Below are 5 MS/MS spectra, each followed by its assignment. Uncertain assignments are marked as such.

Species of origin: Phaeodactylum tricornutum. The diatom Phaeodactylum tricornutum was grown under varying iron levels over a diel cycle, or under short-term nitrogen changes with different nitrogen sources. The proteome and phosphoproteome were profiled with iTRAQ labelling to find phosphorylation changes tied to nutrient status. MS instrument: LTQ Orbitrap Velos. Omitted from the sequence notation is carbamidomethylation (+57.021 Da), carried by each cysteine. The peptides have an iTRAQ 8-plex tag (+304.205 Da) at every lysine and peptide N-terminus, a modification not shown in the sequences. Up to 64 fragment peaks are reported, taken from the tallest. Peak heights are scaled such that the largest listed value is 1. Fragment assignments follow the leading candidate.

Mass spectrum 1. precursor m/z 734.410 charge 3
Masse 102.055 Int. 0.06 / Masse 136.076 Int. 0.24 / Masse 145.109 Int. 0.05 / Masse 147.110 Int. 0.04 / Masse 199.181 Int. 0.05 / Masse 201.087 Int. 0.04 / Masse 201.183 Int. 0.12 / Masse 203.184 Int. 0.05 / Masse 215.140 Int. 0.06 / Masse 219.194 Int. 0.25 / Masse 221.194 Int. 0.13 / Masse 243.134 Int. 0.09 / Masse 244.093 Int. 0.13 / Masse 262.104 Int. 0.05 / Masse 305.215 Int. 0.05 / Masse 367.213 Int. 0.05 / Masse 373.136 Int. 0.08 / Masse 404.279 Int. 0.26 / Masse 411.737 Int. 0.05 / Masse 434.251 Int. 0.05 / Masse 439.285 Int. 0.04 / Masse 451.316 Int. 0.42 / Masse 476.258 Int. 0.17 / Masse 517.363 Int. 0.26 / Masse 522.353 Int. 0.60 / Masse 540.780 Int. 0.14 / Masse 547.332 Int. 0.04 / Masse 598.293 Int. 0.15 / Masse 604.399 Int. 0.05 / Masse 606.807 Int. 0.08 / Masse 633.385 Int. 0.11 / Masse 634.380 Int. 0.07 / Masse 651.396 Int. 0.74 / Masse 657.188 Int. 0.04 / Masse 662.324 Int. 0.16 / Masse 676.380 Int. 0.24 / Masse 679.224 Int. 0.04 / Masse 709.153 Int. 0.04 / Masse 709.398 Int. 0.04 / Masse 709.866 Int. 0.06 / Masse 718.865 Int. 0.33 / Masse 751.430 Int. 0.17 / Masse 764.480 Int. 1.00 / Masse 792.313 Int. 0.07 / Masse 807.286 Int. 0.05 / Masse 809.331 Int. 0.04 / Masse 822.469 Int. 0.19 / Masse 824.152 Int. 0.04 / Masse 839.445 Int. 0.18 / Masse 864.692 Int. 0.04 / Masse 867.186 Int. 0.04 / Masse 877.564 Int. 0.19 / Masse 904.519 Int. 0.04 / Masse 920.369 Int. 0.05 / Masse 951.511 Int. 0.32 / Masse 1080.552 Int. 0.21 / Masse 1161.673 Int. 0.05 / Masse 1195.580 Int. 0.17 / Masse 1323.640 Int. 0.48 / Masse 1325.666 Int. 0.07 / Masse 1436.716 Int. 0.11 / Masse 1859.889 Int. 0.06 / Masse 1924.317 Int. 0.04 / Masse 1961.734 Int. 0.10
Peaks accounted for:
  102.055 Imm-E
  201.087 int AE
  215.140 int LE-CO
  243.134 int LE
  244.093 int DQ
  305.215 cleaved tag
  373.136 int EDQ
  404.279 b1
  439.285 y5 2+
  451.316 y1
  517.363 b2
  522.353 y2
  604.399 b3
  633.385 y3-H2O
  634.380 y3-H2O 13C
  651.396 y3
  751.430 b4
  764.480 y4
  822.469 b5
  877.564 y5
  951.511 b6
  1080.552 b7
  1195.580 b8
  1323.640 b9
  1436.716 b10
Leading candidate: VLSM[+15.9949]AEEDQILEAK picked at isotope +1
Estimated confidence: near certain, 99%

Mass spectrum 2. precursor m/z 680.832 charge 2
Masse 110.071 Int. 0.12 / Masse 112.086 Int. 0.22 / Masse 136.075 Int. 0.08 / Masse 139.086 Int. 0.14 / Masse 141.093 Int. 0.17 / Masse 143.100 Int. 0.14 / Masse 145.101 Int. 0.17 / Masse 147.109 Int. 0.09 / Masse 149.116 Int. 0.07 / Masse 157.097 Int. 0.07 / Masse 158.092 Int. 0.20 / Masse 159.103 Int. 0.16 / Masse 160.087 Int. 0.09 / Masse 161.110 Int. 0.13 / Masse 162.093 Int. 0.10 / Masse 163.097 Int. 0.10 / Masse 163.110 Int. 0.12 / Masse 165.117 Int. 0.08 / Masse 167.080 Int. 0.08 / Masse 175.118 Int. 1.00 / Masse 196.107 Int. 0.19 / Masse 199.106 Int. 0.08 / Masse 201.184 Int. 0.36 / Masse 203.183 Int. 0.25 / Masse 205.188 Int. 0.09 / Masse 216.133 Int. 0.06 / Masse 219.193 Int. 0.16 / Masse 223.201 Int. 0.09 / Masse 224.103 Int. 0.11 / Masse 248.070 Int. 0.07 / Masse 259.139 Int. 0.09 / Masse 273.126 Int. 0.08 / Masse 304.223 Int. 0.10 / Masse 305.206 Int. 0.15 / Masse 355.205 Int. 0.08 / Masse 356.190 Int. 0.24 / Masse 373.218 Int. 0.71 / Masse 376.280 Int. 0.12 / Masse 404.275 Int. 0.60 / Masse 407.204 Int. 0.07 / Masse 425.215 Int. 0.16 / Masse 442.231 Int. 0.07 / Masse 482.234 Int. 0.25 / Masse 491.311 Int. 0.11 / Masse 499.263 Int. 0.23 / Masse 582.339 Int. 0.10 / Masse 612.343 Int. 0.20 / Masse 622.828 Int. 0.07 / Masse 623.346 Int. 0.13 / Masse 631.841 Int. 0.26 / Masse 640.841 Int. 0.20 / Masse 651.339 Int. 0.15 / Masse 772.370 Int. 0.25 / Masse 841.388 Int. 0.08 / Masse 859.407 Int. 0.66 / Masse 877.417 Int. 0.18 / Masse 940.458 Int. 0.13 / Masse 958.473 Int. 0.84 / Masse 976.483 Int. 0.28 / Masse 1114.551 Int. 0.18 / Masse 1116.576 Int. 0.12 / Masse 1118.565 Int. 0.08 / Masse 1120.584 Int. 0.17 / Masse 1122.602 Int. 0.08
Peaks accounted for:
  112.086 Imm-R-NH3
  158.092 y1-NH3
  175.118 y1
  199.106 int PT
  248.070 int SC
  259.139 y2-NH3
  305.206 cleaved tag
  355.205 y3-H2O
  356.190 y3-NH3
  373.218 y3
  376.280 a1
  404.275 b1
  491.311 b2
  499.263 y5-H3PO4
  612.343 y6-H3PO4
  623.346 a3
  631.841 prec-H3PO4 2+
  651.339 b3
  772.370 y7-H3PO4
  859.407 y8-H3PO4
Leading candidate: VSCLGS[+79.9663]PTR
Estimated confidence: near certain, 99%

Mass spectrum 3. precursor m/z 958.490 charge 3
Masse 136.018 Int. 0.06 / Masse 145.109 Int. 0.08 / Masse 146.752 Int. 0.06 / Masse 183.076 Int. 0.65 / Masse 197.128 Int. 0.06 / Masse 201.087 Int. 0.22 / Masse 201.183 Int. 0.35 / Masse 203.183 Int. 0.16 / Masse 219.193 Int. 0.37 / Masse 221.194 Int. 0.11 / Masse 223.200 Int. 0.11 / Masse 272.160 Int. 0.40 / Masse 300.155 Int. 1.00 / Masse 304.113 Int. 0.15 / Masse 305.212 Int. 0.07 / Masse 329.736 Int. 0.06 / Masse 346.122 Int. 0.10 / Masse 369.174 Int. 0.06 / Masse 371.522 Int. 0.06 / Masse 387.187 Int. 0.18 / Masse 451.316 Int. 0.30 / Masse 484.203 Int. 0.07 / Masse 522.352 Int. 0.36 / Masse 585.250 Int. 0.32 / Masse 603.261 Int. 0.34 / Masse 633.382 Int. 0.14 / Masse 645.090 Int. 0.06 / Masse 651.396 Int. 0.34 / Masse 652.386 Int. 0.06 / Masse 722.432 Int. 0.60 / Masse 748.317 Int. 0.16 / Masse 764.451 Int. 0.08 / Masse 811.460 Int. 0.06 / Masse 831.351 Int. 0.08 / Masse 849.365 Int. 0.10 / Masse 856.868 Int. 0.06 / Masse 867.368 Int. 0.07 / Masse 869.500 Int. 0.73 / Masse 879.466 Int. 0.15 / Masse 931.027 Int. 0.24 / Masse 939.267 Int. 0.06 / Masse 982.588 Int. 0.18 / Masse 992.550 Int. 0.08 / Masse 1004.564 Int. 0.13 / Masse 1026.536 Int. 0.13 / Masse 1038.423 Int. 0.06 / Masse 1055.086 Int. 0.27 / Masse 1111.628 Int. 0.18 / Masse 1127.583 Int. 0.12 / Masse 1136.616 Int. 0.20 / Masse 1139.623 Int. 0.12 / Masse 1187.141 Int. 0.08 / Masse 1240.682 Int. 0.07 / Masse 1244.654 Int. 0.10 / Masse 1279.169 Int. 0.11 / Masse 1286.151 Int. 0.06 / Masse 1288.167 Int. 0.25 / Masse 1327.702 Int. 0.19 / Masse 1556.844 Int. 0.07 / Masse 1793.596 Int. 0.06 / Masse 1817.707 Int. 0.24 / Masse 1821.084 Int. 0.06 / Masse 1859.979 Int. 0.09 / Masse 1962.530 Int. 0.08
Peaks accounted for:
  305.212 cleaved tag
  346.122 int SEE
  451.316 y1
  522.352 y2
  633.382 y3-H2O
  651.396 y3
  722.432 y4
  869.500 y5
  931.027 y11 2+
  982.588 y6
  1004.564 y12 2+
  1055.086 y13 2+
  1111.628 y7
  1327.702 y9
Leading candidate: DTY[+79.9663]TFTKSEEIFAEAK picked at isotope +1
Estimated confidence: toss-up, 60%
Other possibilities: DT[+79.9663]YTFTKSEEIFAEAK picked at isotope +1 - long shot, 30%; DTYT[+79.9663]FTKSEEIFAEAK picked at isotope +1 - long shot, 5%

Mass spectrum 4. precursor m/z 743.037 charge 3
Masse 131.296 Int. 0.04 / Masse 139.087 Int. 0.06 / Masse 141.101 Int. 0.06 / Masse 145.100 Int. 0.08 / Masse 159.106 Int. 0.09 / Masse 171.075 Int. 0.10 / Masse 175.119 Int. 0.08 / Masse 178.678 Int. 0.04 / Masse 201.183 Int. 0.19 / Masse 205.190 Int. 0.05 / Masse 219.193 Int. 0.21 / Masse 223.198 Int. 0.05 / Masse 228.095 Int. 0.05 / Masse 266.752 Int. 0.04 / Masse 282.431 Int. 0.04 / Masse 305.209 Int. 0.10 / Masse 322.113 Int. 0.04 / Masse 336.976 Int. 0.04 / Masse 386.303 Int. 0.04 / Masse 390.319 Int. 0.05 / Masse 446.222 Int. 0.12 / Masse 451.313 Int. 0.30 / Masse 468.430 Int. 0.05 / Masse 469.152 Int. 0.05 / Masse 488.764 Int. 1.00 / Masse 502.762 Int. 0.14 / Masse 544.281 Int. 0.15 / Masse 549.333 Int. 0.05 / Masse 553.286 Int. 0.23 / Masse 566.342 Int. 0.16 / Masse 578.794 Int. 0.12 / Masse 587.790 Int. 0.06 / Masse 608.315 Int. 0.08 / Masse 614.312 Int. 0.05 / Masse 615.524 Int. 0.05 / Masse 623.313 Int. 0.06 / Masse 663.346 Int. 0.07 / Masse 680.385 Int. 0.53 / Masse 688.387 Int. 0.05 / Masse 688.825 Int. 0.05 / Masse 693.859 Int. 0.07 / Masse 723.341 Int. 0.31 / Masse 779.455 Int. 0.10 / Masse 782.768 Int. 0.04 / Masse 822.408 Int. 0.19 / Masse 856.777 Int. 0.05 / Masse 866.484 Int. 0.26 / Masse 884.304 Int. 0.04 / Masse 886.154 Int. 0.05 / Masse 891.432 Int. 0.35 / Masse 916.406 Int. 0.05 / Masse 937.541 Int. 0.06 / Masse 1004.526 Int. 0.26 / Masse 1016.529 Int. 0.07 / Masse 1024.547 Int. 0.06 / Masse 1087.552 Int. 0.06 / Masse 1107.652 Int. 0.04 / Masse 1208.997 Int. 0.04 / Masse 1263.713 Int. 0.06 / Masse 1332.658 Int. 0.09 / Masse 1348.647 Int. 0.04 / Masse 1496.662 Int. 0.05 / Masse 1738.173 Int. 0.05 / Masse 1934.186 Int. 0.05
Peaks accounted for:
  305.209 cleaved tag
  451.313 y1
  566.342 y2
  608.315 b3
  680.385 y3
  723.341 b4
  779.455 y4
  822.408 b5
  866.484 y5
  891.432 b6-H3PO4
  1004.526 b7-H3PO4
  1024.547 y7
Leading candidate: STDDVS[+79.9663]ITSASVNDK
Estimated confidence: near certain, 99%

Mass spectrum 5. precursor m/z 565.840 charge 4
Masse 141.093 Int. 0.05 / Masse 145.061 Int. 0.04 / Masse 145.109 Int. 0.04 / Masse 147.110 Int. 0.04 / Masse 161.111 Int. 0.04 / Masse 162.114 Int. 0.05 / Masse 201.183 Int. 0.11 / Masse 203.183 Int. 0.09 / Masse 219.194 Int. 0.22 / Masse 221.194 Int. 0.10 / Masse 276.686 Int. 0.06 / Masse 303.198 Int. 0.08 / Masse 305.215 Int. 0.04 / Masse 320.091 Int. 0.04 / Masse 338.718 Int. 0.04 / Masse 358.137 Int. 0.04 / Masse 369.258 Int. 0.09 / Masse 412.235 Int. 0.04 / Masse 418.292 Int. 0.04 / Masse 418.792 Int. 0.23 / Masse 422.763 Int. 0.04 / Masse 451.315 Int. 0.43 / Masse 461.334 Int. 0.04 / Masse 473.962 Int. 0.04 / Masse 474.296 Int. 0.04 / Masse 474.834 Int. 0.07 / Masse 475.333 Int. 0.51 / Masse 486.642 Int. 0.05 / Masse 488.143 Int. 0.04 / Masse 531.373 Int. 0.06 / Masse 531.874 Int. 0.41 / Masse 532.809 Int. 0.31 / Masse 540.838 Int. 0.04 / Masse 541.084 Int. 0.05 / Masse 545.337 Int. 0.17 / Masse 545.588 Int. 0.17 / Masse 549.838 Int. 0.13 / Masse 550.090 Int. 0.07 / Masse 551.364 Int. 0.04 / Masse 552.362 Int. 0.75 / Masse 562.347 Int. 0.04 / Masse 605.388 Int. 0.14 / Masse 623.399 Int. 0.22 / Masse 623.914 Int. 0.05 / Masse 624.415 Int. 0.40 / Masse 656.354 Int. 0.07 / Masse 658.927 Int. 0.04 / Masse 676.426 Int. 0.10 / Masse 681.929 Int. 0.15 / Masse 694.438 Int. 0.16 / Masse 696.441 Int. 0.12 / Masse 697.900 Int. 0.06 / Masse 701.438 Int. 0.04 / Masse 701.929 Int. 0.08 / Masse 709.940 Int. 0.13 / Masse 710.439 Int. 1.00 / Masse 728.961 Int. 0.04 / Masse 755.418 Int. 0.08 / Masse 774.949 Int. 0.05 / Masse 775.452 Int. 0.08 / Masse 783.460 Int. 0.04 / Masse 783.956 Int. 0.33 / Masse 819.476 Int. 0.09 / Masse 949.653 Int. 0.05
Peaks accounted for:
  276.686 y2 2+
  303.198 y3-H2O 2+
  305.215 cleaved tag
  320.091 int N[+0.9840]GM[+15.9949]
  338.718 y4-H2O 2+
  358.137 int ANN[+0.9840]G
  369.258 b1 2+
  412.235 y5-H2O 2+
  418.792 b2 2+
  451.315 y1
  475.333 b3 2+
  531.874 b4 2+
  549.838 prec-CH4SO 4+
  550.090 prec-CH4SO 4+ 13C
  552.362 y2
  605.388 y3-H2O
  623.399 y3
  624.415 b6 2+
  676.426 y4-H2O
  681.929 b7 2+
  694.438 y4
  701.438 b8-H2O 2+
  701.929 b8-NH3 2+
  710.439 b8 2+
  774.949 b9-H2O 2+
  775.452 b9-H2O 2+ 13C
  783.956 b9 2+
  819.476 b10 2+
  949.653 b3
Leading candidate: KVLIANN[+0.9840]GM[+15.9949]AATK
Estimated confidence: very likely, 85%